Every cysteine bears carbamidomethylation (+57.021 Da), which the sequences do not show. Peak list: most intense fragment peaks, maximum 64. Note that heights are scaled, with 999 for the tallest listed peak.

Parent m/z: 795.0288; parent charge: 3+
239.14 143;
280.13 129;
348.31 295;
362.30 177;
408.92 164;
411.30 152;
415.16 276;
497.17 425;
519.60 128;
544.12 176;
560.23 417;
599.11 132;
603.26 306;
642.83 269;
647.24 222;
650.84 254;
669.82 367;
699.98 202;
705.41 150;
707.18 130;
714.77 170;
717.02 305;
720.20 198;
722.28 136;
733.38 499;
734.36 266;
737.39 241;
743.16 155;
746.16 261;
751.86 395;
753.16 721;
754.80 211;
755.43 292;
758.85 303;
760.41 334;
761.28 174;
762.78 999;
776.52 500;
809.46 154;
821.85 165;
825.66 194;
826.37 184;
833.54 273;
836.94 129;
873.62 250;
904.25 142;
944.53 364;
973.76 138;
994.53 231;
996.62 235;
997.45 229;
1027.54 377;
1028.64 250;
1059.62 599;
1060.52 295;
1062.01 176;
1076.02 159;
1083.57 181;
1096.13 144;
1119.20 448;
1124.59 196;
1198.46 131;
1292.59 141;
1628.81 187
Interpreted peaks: y3+ = 362.30; y4-H2O+ = 415.16; b12++ = 650.84; y15++ = 821.85; b15++ = 825.66; y8+ = 833.54; y9+ = 996.62; y20++ = 1059.62; y10+ = 1083.57; b21++ = 1119.20; y11+ = 1198.46
What it could be: {"HQGVM(diox)VGMGQKDSYVGDEAQSK": 0.35, "something unlisted": 0.65}
Measured neutral mass: 2382.065 Da

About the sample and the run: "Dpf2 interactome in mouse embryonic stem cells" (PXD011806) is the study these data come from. organism=Mus musculus. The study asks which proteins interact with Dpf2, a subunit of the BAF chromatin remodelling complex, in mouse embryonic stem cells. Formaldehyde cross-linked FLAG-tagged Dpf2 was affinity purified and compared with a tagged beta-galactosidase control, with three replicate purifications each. The sample: strain: E14; material: embryonic stem cells; extract: formaldehyde cross-linked FLAG affinity purification eluate, all gel bands. The digestion used trypsin. Tandem mass spectra were obtained on LTQ Orbitrap Velos by means of CID fragmentation. MS2 resolution: low (0.5 m/z tolerance).